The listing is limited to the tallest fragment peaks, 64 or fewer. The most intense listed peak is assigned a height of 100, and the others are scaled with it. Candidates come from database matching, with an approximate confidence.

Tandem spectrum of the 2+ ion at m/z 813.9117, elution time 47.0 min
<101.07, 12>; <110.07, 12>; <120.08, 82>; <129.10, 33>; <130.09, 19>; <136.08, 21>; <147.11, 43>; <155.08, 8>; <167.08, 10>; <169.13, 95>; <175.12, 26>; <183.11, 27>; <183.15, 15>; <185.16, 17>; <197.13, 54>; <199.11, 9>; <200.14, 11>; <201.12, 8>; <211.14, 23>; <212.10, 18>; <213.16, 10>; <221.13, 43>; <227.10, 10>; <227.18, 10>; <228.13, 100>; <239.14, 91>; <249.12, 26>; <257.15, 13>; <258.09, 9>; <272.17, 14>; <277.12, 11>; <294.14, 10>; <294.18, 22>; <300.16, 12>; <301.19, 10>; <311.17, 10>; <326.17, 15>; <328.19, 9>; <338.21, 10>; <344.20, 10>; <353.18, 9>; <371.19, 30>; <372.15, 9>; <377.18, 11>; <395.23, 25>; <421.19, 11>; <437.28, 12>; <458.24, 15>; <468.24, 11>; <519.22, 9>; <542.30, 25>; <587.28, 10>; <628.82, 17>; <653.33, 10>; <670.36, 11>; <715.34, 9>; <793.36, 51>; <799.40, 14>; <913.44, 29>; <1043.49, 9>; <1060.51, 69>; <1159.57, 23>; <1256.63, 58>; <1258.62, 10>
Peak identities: 228.13 internal LN; 169.13 internal PV-CO; 239.14 b2-H2O; 120.08 Imm-F; 1060.51 y8; 1256.63 y10; 197.13 internal PV; 147.11 y1; 221.13 internal FT-CO; 129.10 y1-H2O; 371.19 b3; 913.44 y7; 249.12 internal FT; 395.23 y3; 542.30 y4; 1159.57 y9; 294.18 y2; 130.09 y1-NH3; 212.10 internal NP; 628.82 y10^2+; 458.24 internal NPVF; 799.40 y6; 257.15 b2; 101.07 Imm-Q; 377.18 internal QFT; 200.14 internal LN-CO; 468.24 b4; 670.36 y5; 311.17 internal NPV; 344.20 internal PVF; 653.33 y5-NH3; 519.22 internal FNEQ; 715.34 internal PVFNEQ; 372.15 internal NEQ; 353.18 b3-H2O; 1043.49 y8-NH3
Proposed peptides:
  [+42.0106]-TLNPVFNEQFTFK, confident, 99%
Modifications: acetylation on the N-terminus; Mass error: -0.1 ppm; Explained intensity: 73%; Backbone bonds with an ion: 11 of 12; Taxon: Homo sapiens; Precursor neutral mass: 1625.809 Da

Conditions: Sample origin: Homo sapiens. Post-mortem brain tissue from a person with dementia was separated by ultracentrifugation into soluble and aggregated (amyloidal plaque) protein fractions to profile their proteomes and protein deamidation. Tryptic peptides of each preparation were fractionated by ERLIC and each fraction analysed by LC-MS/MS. Experimental condition: run type: fraction series; material: post-mortem brain tissue; clinical group: dementia; fraction: ERLIC fraction 04. Enzyme used for proteolysis: trypsin. The peptide ions were fragmented by HCD.